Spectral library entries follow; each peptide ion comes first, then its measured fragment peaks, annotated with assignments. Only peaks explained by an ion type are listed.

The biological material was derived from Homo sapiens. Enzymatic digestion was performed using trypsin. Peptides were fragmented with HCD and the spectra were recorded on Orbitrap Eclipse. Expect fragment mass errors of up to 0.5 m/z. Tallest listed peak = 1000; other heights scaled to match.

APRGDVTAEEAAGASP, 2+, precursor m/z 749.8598
203.14,667 y2
497.14,227 b5
513.78,860 b10++
549.18,1000 b11++
578.28,234 b6-H2O
584.96,447 b12++
613.32,543 b13++
692.33,483 b15++
697.37,254 b7
731.26,290 y8
741.35,352 p-H2O++
768.42,311 b8
897.46,295 b9
1026.53,375 b10
1069.52,207 a11
1097.48,311 b11
1098.45,223 b11 isotope
1168.53,530 b12
1169.52,335 b12 isotope
1225.50,253 b13
1296.56,643 b14
1297.60,577 b14 isotope
1383.66,311 b15
Chance of being right: 99%